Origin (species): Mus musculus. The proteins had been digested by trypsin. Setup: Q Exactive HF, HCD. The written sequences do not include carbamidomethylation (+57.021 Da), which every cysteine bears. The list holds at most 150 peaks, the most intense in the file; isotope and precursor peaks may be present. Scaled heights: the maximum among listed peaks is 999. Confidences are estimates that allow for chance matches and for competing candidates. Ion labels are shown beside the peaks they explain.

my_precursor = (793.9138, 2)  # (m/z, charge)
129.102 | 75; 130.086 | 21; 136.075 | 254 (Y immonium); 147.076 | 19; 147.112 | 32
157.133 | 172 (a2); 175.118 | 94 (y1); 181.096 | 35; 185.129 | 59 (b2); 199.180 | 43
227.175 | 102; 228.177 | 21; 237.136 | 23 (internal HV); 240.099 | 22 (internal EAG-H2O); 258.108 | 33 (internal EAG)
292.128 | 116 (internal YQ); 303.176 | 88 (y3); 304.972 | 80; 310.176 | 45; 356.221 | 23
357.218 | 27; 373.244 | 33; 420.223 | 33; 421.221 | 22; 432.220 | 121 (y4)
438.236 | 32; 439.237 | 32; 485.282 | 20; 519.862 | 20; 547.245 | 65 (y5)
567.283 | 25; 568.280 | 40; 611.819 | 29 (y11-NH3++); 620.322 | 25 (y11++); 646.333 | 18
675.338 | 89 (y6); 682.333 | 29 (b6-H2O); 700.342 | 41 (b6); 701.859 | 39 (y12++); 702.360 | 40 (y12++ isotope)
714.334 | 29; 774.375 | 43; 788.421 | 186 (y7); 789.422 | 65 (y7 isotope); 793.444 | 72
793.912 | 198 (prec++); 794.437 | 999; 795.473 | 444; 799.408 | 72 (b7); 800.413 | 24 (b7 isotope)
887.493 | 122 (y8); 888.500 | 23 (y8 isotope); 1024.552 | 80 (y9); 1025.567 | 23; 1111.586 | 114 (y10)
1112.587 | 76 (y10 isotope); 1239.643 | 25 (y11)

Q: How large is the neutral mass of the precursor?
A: Result 1585.813 Da; calc: (m/z − 1.00728) × 2.

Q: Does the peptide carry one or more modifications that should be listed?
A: The answer is no.

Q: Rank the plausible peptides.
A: AIYQSHVLKDEAGR
Confidence: high, 99%
Other contenders: -

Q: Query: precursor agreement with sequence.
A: Theoretical m/z 793.9179; mass error -5.2 ppm.

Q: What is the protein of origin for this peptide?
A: Nanos homolog 3 (Nanos3, P60324), residues 68 to 81.